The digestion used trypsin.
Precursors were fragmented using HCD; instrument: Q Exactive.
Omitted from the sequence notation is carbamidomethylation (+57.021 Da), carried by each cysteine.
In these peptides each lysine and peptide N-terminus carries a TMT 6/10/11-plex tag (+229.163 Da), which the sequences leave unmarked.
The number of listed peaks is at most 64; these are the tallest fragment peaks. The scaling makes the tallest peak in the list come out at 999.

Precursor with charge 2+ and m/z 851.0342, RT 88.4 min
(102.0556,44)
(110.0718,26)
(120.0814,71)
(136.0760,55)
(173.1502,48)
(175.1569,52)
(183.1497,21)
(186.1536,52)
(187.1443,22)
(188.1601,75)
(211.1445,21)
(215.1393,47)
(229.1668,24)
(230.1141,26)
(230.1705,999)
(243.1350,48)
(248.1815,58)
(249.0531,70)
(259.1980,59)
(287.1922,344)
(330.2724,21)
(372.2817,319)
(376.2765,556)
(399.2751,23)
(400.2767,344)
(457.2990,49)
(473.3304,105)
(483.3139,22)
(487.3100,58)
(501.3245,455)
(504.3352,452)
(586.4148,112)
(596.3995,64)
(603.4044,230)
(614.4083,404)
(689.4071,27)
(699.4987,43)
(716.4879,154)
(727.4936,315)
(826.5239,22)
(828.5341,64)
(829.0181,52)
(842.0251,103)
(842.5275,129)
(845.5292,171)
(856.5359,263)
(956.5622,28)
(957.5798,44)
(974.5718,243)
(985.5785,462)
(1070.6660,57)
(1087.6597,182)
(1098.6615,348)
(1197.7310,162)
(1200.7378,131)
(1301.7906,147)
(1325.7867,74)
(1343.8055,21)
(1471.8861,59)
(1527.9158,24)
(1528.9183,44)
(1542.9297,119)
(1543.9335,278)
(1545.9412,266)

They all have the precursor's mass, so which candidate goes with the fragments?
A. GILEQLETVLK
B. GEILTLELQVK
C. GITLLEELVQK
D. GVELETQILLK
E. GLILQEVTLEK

Which one? C, GITLLEELVQK. In terms of matched b and y ions, the counts are 5 for A, 9 for B, 19 for C, 3 for D and 5 for E.

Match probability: 99%
Ion assignments: Imm-E 102.0556 | int. IT-CO 187.1443 | int. IT 215.1393 | whole tag 230.1705 | int. LE 243.1350 | a1 259.1980 | b1 287.1922 | a2 372.2817 | y1 376.2765 | b2 400.2767 | a3 473.3304 | b3-H2O 483.3139 | y2-NH3 487.3100 | b3 501.3245 | y2 504.3352 | a4 586.4148 | b4-H2O 596.3995 | y3 603.4044 | b4 614.4083 | a5 699.4987 | y4 716.4879 | b5 727.4936 | p-H2O 2+ 842.0251 | p-NH3 2+ 842.5275 | y5 845.5292 | b6 856.5359 | y6-H2O 956.5622 | a7 957.5798 | y6 974.5718 | b7 985.5785 | a8 1070.6660 | y7 1087.6597 | b8 1098.6615 | b9 1197.7310 | y8 1200.7378 | y9 1301.7906 | b10 1325.7867